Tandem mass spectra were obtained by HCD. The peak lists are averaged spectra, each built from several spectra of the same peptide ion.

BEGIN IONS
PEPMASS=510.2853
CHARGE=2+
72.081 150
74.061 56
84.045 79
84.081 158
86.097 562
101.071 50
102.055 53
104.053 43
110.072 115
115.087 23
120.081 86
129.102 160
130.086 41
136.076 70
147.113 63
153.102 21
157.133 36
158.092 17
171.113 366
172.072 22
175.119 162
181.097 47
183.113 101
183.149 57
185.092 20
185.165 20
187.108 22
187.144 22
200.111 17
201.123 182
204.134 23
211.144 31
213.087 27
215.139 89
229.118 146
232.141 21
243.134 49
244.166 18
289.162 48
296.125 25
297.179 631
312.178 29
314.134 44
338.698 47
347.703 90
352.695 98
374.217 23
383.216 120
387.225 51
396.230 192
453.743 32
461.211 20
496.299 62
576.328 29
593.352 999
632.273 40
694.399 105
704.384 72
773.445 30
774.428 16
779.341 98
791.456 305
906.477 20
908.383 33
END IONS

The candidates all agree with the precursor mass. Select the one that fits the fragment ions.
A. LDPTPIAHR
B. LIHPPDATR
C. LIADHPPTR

A

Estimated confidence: very high, 99%
Peak labels: 74.06 is imm. T, 86.10 is imm. L/I, 110.07 is imm. H, 158.09 is y(1)-NH3, 175.12 is y(1), 183.15 is int. PI-CO, 185.09 is int. DP-CO, 201.12 is a(2), 211.14 is int. PI, 213.09 is int. DP, 229.12 is b(2), 296.13 is int. DPT-H2O, 297.18 is y(5)^2+, 312.18 is y(2), 314.13 is int. DPT, 338.70 is y(6)-H2O^2+, 347.70 is y(6)^2+, 383.22 is y(3), 387.23 is y(7)-H2O^2+, 396.23 is y(7)^2+, 453.74 is y(8)^2+, 496.30 is y(4), 576.33 is y(5)-NH3, 593.35 is y(5), 694.40 is y(6), 773.45 is y(7)-H2O, 774.43 is y(7)-NH3, 791.46 is y(7), 906.48 is y(8)